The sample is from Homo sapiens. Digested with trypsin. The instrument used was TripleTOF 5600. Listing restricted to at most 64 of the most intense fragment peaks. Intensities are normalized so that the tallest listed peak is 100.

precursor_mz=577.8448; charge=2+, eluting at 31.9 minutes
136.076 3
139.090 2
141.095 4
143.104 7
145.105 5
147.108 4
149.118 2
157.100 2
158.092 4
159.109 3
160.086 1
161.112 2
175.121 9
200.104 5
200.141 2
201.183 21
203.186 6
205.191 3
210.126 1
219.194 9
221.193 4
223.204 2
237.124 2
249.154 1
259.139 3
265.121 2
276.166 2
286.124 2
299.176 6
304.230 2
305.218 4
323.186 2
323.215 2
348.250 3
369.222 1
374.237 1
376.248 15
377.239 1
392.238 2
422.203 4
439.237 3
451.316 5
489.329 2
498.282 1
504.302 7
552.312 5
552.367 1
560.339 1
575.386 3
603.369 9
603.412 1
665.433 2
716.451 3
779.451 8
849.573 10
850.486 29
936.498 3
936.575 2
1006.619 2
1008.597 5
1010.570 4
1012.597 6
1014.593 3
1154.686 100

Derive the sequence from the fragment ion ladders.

Neutral precursor mass: 1153.675 Da, from m/z 577.8448 at charge 2+.

Beginning at water plus a proton (19.018), read the y ions from the C-terminus:
y1 175.121: +156.103 = R
y2 276.166: +101.045 = T
y3 439.237: +163.071 = Y
y4 552.312: +113.075 = L/I
y6 779.451: +227.139 = tentatively A + R, or L/I + N, or Q + V, order unknown
Remaining mass between the last y ion and MH+: 375.23 = A with the terminal +304.21

b series | from N-terminus | start H+ (1.007):
b1 376.248: +375.241 = A with the terminal +304.21
b2 504.302: +128.054 = Q
b3 603.369: +99.067 = V
b4 716.451: +113.082 = L/I
Beyond the last b ion, up to the whole peptide (MH+, less water): 420.22 = a gap, left open

Peptide match [+304.2054]-AQVIYTR; calc. mass 1153.676 Da. The masses do not tell L from I, so that choice is not read from the ladders.

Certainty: 99%
Ion assignments: {"imm. Y": 136.076, "y1-NH3": 158.092, "y1": 175.121, "y2-NH3": 259.139, "y2": 276.166, "a1": 348.250, "b1": 376.248, "y3-NH3": 422.203, "y3": 439.237, "b2": 504.302, "y4": 552.312, "a3": 575.386, "b3": 603.369, "b4": 716.451, "y6": 779.451, "parent": 1154.686}